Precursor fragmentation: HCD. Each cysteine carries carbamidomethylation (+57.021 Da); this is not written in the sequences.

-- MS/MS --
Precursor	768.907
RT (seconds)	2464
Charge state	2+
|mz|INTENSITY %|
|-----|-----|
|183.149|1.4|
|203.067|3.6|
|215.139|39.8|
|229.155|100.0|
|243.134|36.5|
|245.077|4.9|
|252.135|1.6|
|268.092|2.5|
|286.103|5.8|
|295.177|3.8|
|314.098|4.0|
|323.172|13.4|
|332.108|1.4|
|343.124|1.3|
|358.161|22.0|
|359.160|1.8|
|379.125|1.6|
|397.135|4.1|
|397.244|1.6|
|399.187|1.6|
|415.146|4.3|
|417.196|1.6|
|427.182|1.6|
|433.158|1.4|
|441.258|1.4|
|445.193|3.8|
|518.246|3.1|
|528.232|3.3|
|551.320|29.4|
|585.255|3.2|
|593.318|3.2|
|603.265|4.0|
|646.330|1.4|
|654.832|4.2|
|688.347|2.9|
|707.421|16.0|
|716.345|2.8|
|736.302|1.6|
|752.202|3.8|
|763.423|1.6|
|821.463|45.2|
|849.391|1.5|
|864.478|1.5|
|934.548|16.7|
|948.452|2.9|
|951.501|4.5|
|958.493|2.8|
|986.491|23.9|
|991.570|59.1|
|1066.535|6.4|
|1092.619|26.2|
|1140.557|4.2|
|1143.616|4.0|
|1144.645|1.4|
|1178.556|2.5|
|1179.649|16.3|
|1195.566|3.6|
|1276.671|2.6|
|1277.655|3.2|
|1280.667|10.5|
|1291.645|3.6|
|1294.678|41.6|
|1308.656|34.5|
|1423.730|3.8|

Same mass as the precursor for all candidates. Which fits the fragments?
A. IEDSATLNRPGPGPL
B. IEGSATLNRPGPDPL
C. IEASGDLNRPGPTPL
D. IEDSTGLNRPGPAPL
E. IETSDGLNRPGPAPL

D
Match counts for b and y ions: 10 for A, 6 for B, 6 for C, 20 for D and 16 for E.

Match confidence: 99%
Fragment annotation: y2 229.155; y4 397.244; y6 551.320; y7 707.421; y8 821.463; y9 934.548; y10 991.570; y11 1092.619; y12 1179.649; y13 1294.678; y14 1423.730; b2 243.134; b3 358.161; b4 445.193; b6 603.265; b7 716.345; b9 986.491; b11 1140.557; b13 1308.656; b13++ 654.832; y13-H2O 1276.671; y13-NH3 1277.655; b4-H2O 427.182; b5-H2O 528.232; b6-H2O 585.255; a2 215.139; a4 417.196; a7 688.347; a9 958.493; a13 1280.667; int(DS) 203.067; int(ED) 245.077; int(PGP) 252.135; int(EDS-H2O) 314.098; int(PGPA) 323.172; int(EDS) 332.108; int(EDST) 433.158; int(GLNR) 441.258